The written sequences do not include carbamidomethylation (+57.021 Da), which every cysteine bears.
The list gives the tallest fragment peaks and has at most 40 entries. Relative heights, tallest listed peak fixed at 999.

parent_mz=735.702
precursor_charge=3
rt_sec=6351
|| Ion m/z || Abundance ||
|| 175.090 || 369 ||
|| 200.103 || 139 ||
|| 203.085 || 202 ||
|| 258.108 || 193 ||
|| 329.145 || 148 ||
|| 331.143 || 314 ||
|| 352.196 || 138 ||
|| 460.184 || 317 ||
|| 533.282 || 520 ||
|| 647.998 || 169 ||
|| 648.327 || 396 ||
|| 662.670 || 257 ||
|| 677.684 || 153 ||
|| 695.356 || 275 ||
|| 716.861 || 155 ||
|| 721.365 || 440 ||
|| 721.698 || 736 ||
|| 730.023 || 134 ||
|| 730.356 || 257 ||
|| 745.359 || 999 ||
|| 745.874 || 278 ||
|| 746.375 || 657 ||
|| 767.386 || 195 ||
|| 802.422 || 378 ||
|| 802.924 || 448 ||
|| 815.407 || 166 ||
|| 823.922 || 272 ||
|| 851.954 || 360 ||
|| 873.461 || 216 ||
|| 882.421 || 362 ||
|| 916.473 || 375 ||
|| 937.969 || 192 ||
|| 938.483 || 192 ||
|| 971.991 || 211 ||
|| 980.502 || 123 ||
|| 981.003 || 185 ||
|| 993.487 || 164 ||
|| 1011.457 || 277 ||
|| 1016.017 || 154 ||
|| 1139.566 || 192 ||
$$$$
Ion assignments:
internal AQE 329.145
internal LTH 352.196
y4 533.282
y17^3+ 677.684
y11^2+ 695.356
parent-17^3+ 730.023
parent-17^3+ isotope 730.356
y6 745.359
y12^2+ 745.874
y13^2+ 802.422
y13^2+ isotope 802.924
y14^2+ 851.954
y7 882.421
y15^2+ 916.473
y16-17^2+ 971.991
y16^2+ 980.502
y16^2+ isotope 981.003
y8 1011.457
y17^2+ 1016.017
y9 1139.566
Sequence: (carb)-MAQEVLTHLKEHPDAWTR
Posterior probability: 0.99
Intensity explained: 51%
Cleavages seen: 12 of 17
Protein match: Exportin-1 (XPO1, O14980)
Protein positions: 45-62
Precursor neutral mass: 2204.084 Da

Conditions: Material from Homo sapiens was analysed. Experimental condition: strain: LoVo. The protein sample was treated with trypsin for digestion. Fragmentation by HCD.